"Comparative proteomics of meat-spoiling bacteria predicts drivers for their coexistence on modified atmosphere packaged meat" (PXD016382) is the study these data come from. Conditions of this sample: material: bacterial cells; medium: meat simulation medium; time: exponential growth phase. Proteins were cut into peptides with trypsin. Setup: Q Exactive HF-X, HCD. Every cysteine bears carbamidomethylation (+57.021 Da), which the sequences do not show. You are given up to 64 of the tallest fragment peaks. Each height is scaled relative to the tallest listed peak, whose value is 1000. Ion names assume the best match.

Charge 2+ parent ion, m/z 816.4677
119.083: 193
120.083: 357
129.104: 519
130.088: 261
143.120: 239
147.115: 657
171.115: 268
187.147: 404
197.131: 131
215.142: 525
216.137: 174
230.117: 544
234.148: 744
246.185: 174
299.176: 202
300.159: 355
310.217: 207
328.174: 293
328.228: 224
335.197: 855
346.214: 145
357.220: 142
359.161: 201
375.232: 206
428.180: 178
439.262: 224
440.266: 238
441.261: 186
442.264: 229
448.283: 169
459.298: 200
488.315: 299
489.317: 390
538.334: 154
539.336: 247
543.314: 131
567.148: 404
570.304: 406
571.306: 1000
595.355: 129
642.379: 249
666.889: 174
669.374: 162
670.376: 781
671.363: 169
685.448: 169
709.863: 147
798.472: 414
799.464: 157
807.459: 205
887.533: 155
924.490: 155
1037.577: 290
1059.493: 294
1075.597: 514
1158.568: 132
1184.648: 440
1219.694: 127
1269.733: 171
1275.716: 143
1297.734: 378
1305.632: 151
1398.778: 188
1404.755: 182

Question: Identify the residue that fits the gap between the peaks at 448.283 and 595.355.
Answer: Observed difference: 147.072. Matching residue: phenylalanine (F). Residue mass: 147.068.

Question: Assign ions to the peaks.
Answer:
  147.115 y1 +K
  234.148 y2 +S
  335.197 y3 +T
  448.283 y4 +I
  595.355 y5 +F
  1219.694 y10
  666.889 y11^2 +I
  171.115 b2 +GL
  300.159 b3 +E
  924.490 b8
  1037.577 b9 +I
  1184.648 b10 +F
  1297.734 b11 +I
  1398.778 b12 +T
  129.104 y1-H2O
  130.088 y1-NH3
  216.137 y2-H2O
  143.120 a2
  1269.733 a11
  807.459 prec-H2O^2
  120.083 immonium F

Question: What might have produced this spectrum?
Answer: GLEIPREEIFITSK, 0.99
Looks chimeric with: TQESIGMSELVLAQK/2 at m/z 817.43, with b2 230.117, y3 346.214, b3 359.161, y4 459.298, y8 887.533, y10 1075.597, y12 1275.716, y13 1404.755